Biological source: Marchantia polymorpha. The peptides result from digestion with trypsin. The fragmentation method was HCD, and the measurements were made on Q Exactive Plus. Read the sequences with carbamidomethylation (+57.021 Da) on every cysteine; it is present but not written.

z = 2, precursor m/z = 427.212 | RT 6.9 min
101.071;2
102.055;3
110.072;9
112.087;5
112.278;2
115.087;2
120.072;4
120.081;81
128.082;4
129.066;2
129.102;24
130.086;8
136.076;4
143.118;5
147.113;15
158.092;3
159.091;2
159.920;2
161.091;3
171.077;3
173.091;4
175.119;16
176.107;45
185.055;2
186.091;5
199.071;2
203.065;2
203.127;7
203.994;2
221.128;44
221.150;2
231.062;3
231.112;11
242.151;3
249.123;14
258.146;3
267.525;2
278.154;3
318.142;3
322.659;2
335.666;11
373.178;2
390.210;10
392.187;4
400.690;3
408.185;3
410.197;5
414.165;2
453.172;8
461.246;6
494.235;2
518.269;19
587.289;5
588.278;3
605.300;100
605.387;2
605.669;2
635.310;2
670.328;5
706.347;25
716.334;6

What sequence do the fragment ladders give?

The 2+ precursor ion, m/z 427.212, has neutral mass 852.409 Da.

From the C-terminus, the y series, with water plus one proton (19.018) as its origin:
y1 175.119: +156.101 = R
y3 390.210: +215.091 = a gap that fits N + T, or Q + S (order open)
y4 461.246: +71.036 = A
y5 518.269: +57.023 = G
y6 605.300: +87.031 = S
y7 706.347: +101.047 = T
The gap from the last y ion to the whole peptide (MH+) is 147.07, which corresponds to F

These steps get as far as FTSGA[215.091]R, leaving the gaps open.

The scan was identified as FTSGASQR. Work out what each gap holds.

SQ weighs 215.091, for the gap of 215.091.
Its calculated mass is 852.409 Da, and the precursor gives 852.409.

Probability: 99%
Interpreted peaks: imm(Q) 101.071; imm(R-NH3) 112.087; imm(F) 120.081; int(GA) 129.066; y1-NH3 158.092; y1 175.119; a2 221.128; b2-H2O 231.112; b2 249.123; b3-H2O 318.142; y3 390.210; y4 461.246; y5 518.269; y6-H2O 587.289; y6-NH3 588.278; y6 605.300; y7 706.347